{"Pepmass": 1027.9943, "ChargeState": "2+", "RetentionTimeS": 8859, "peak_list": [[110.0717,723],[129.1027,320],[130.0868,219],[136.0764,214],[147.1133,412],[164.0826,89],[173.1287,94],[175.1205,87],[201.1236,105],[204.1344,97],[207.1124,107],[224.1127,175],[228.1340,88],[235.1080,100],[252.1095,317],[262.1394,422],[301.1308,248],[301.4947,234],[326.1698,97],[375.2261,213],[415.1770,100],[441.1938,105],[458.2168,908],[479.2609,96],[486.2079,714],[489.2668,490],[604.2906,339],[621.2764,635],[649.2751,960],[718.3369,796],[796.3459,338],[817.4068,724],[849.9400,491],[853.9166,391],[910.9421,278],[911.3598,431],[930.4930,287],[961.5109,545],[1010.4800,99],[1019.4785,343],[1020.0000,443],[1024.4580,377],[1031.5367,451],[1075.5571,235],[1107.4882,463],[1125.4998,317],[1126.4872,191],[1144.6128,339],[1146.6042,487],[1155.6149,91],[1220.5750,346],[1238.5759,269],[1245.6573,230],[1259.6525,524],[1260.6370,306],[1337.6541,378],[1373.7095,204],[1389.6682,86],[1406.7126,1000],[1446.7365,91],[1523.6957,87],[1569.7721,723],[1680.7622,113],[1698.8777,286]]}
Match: AYNHYFDLTIVNDNLDK (prob. 99%)
Calculated mass: 2053.9745 Da; Precursor error: -0.2 ppm; Share of listed intensity explained: 77%; Observed mass: 2053.974 Da
Explained peaks: 110.0717 immonium H, 129.1027 y1-18, 130.0868 y1-17, 136.0764 immonium Y, 147.1133 y1, 207.1124 a2, 224.1127 NH-28 internal, 228.1340 NL internal, 235.1080 b2, 252.1095 NH internal, 262.1394 y2, 301.1308 HY internal, 375.2261 y3, 458.2168 a4, 486.2079 b4, 489.2668 y4, 604.2906 y5, 621.2764 a5, 649.2751 b5, 718.3369 y6, 796.3459 b6, 817.4068 y7, 853.9166 y14^2+, 910.9421 y15^2+, 911.3598 b7, 930.4930 y8, 1019.4785 precursor-17^2+, 1024.4580 b8, 1031.5367 y9, 1107.4882 b9-18, 1125.4998 b9, 1144.6128 y10, 1220.5750 b10-18, 1238.5759 b10, 1259.6525 y11, 1337.6541 b11, 1389.6682 y12-17, 1406.7126 y12, 1569.7721 y13, 1680.7622 b14

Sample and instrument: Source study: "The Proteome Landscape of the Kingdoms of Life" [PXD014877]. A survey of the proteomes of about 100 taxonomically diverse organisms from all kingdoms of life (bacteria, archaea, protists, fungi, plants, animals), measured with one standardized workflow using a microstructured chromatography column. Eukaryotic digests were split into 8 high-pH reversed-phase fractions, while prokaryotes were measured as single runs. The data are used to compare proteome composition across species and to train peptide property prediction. Sample details: organism: Gallus gallus; fraction: high-pH fraction 7. Proteins were cut into peptides with trypsin. The fragmentation method was HCD, and the measurements were made on Q Exactive.